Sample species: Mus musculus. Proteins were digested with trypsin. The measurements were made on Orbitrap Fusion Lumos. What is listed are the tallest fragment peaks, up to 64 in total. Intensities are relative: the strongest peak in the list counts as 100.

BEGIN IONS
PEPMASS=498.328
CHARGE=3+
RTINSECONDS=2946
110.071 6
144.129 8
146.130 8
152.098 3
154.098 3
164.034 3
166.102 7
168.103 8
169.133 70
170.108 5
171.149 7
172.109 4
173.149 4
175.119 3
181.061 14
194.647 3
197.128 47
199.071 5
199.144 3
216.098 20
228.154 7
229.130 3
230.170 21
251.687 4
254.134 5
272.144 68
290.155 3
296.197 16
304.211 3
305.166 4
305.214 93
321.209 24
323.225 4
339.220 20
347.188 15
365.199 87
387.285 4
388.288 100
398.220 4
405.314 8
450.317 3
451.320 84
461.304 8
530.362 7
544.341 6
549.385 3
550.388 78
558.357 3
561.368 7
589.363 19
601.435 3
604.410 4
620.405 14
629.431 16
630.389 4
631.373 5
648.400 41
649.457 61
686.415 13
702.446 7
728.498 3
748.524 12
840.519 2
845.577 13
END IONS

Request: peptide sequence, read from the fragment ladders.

Precursor m/z 498.328 at 3+ works out to 1491.962 Da neutral mass.

y series, read from the C-terminus, starting from water plus a proton (19.018):
y1 451.320: +432.302 = K(+304.21)
y2 550.388: +99.068 = V
y3 649.457: +99.069 = V
y4 748.524: +99.067 = V
y5 845.577: +97.053 = P
Whole peptide (MH+) minus the last y ion: 647.39 = a gap (residues unknown)

b series, read from the N-terminus, starting from a proton (1.007):
b2 216.098: +215.091 = maybe N + T, or Q + S; order not shown
b3 648.400: +432.302 = K(+304.21)

These steps get as far as [215.091]K[+304.2071]PVVVK[+304.2071], leaving the gaps open.

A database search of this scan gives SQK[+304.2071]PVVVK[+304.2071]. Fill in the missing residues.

Gap 215.091 -> SQ (215.091)
Its calculated mass is 1491.963 Da, and the precursor gives 1491.962.

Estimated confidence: confident
Annotated peaks: 199.071 = b2-NH3, 216.098 = b2, 296.197 = int. PVV, 305.214 = cleaved tag, 451.320 = y1, 550.388 = y2, 620.405 = a3, 629.431 = int. K[+304.2071]PV, 630.389 = b3-H2O, 631.373 = b3-NH3, 648.400 = b3, 649.457 = y3, 728.498 = int. K[+304.2071]PVV, 748.524 = y4, 845.577 = y5